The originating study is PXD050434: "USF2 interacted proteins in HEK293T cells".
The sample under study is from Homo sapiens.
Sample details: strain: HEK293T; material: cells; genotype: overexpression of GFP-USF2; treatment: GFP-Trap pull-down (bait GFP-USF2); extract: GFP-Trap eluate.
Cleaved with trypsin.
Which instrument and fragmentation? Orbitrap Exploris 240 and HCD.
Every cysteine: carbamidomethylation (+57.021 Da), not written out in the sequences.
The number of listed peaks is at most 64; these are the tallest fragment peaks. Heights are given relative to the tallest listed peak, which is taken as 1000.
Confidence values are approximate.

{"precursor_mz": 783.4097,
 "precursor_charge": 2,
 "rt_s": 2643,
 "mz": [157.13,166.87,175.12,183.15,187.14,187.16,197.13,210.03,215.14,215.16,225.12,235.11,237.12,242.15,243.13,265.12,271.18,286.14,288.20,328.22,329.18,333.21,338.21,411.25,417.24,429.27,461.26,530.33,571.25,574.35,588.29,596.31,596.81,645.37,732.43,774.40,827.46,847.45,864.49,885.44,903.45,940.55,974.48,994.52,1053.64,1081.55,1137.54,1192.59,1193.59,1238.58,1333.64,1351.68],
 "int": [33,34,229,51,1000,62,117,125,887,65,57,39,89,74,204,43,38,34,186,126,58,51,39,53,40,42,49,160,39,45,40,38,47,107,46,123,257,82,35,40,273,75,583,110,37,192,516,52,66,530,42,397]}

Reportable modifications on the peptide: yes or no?
Nope.

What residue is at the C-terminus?
R, arginine.

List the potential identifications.
TILTYAEEDLELR - secure

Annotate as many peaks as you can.
y1 = 175.12 | a2 = 187.14 | b2-18 = 197.13 | b2 = 215.14 | int(LE-18) = 225.12 | int(YA) = 235.11 | int(TY-28) = 237.12 | int(LE) = 243.13 | int(TY) = 265.12 | y2-17 = 271.18 | y2 = 288.20 | b3 = 328.22 | b4-18 = 411.25 | y3 = 417.24 | b4 = 429.27 | y4 = 530.33 | y5 = 645.37 | y6 = 774.40 | y7-18 = 885.44 | y7 = 903.45 | y8 = 974.48 | y9 = 1137.54 | y10 = 1238.58 | y11-18 = 1333.64 | y11 = 1351.68

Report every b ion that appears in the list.
b2, b3 and b4.

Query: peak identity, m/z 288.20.
mz=288.20; ion=y2; description=the last 2 residues (LR), charge 1+